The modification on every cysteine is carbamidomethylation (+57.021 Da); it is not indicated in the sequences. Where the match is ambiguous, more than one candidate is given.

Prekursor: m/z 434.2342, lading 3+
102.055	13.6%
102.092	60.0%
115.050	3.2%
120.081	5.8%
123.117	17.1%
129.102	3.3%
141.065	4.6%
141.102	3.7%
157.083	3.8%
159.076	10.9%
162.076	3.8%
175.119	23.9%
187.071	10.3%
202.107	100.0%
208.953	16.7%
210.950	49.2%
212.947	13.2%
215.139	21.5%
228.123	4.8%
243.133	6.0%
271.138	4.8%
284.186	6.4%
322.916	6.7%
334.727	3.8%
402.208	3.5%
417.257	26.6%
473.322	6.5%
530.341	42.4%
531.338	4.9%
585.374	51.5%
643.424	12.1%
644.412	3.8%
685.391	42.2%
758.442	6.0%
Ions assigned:
102.055 Imm-E
175.119 y1
215.139 a2
243.133 b2
417.257 y2
530.341 y3
643.424 y4
Candidate sequences: {"LEGENDLLK(+114.04)R": "99%"}
Mods: a diglycine remnant of ubiquitin on K9 | Chemical formula: C54H93N17O20 | Explained intensity: 25% | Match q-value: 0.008 | Protein match: Calcium-binding and coiled-coil domain-containing protein 2 (CALCOCO2, Q13137) | Residues: 331-340 | Precursor neutral mass: 1299.681 Da

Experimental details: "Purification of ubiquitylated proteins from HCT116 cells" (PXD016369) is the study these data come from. Sample source (organism): Homo sapiens. Recorded for this sample: strain: HCT116; material: cells; health: colon carcinoma; treatment: untreated; dose: 0 M; time: 0 min; extract: di-Gly peptide enrichment of TUBE-captured ubiquitylated proteins. The protease used was trypsin. Acquisition instrument: Q Exactive.